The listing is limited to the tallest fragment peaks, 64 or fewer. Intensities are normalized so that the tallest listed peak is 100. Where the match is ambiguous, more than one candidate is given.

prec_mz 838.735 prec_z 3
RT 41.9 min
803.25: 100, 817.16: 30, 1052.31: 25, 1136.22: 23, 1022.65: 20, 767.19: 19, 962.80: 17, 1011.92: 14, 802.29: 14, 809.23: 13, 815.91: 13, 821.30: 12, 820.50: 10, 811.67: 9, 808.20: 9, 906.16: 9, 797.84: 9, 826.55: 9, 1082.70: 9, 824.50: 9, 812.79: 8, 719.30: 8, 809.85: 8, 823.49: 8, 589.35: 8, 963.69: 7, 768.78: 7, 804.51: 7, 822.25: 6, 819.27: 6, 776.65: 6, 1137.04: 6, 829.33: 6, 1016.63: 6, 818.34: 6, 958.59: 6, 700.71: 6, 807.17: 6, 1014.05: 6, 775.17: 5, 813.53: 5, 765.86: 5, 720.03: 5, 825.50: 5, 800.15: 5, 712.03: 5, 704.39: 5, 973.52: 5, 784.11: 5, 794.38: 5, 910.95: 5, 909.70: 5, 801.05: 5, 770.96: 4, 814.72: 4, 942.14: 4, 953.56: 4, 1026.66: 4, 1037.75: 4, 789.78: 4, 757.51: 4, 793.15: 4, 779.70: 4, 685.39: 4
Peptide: unknown
Observed mass: 2513.183 Da

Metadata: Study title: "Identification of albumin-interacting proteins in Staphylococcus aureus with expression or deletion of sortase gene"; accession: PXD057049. Derived from Staphylococcus aureus. Sample details: genotype: wild type; treatment: albumin bait; extract: albumin pull-down. Proteins were digested with trypsin. Data were collected with CID fragmentation on LTQ Orbitrap Elite. Low-resolution MS/MS; allow 0.5 m/z on fragment masses.